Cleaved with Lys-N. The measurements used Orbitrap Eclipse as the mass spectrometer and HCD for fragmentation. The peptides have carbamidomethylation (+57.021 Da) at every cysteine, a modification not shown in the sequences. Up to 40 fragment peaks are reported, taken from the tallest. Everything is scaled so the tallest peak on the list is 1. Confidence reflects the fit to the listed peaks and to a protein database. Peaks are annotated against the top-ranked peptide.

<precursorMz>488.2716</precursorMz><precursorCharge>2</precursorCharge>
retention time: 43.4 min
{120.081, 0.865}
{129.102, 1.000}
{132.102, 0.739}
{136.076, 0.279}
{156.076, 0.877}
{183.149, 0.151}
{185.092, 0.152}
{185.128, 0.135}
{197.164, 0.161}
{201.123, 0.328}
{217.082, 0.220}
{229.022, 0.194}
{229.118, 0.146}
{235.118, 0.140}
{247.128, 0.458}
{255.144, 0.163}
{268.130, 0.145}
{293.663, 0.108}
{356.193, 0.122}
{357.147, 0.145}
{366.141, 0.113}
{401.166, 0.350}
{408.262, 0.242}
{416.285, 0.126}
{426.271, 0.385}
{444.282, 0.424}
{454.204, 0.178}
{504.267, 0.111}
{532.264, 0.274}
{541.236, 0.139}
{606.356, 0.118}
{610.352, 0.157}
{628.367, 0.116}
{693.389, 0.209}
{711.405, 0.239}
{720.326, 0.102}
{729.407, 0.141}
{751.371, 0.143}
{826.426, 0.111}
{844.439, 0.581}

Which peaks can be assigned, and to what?
132.10 y1, 229.12 y2-H2O, 247.13 y2, 401.17 PSTD internal, 416.29 a4, 426.27 b4-H2O, 444.28 b4, 532.26 y5, 610.35 b6-H2O, 628.37 b6, 711.41 b7-H2O, 729.41 b7, 826.43 b8-H2O, 844.44 b8

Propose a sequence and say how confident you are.
#1 KLTTPSTDL 99%

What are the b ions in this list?
b4, b6, b7 and b8.

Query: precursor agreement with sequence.
A theoretical m/z of 488.2715 puts the error at +0.2 ppm.